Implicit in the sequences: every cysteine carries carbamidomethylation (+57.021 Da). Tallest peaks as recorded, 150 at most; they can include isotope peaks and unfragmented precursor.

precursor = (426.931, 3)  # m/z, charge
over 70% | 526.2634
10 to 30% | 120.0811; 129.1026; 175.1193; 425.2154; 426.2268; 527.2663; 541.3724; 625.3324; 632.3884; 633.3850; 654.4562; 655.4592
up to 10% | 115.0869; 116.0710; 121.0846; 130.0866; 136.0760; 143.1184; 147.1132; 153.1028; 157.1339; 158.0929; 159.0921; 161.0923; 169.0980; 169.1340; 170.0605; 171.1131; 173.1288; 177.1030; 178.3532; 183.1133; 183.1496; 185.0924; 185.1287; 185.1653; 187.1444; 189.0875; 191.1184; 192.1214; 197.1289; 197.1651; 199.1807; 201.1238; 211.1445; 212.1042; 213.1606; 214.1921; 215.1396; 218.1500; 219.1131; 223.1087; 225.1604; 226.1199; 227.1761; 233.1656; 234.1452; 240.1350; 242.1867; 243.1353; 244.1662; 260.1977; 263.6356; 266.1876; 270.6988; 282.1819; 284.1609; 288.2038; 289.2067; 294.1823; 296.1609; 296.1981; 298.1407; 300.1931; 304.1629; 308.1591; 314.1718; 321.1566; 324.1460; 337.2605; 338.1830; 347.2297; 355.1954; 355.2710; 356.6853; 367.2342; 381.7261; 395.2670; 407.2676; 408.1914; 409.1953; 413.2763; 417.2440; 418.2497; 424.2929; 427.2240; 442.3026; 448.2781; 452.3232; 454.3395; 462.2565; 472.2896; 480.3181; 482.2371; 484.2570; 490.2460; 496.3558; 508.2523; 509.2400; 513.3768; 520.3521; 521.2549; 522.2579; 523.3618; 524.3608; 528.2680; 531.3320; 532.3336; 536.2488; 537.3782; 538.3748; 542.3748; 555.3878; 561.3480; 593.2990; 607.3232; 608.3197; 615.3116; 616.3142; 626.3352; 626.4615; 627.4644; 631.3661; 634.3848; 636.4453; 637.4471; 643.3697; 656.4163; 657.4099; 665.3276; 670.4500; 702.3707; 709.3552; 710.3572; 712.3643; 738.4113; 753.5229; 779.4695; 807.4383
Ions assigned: 175.12 is y1 +R, 338.18 is y2 +Y, 425.22 is y3 +S, 526.26 is y4 +T, 263.64 is y4++, 625.33 is y5 +V, 738.41 is y6 +L, 242.19 is b2 +KL, 355.27 is b3 +L, 454.34 is b4 +V, 541.37 is b5 +S, 654.46 is b6 +L, 753.52 is b7 +V, 158.09 is y1-NH3, 321.16 is y2-NH3, 408.19 is y3-NH3, 508.25 is y4-H2O, 509.24 is y4-NH3, 607.32 is y5-H2O, 304.16 is y5-H2O++, 807.44 is y7-H2O, 225.16 is b2-NH3, 337.26 is b3-H2O, 169.13 is b3-H2O++, 523.36 is b5-H2O, 636.45 is b6-H2O, 214.19 is a2, 513.38 is a5, 626.46 is a6, 161.09 is internal-TS-CO, 173.13 is internal-SL-CO, 183.11 is internal-SL-H2O, 185.17 is internal-LV-CO, 189.09 is internal-TS, 199.18 is internal-LL-CO, 201.12 is internal-SL, 213.16 is internal-LV, 227.18 is internal-LL, 282.18 is internal-LVS-H2O, 300.19 is internal-LVS, 413.28 is internal-LLVS, 136.08 is Imm-Y, 524.36 is b5-H2O isotope, 527.27 is y4 isotope, 528.27 is y4 2nd isotope, 542.37 is b5 isotope, 626.34 is y5 isotope, 627.46 is a6 isotope, 637.45 is b6-H2O isotope, 655.46 is b6 isotope
First choice: KLLVSLVTSYR, 0.99
Bonds covered: 9 of 10; Measured neutral mass: 1277.771 Da

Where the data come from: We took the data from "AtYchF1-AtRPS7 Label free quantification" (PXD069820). The sample is from Arabidopsis thaliana. Sample conditions: material: whole seedlings; time: 11 days old. Digestion enzyme: trypsin. Spectra were recorded on Orbitrap Fusion Lumos using HCD fragmentation.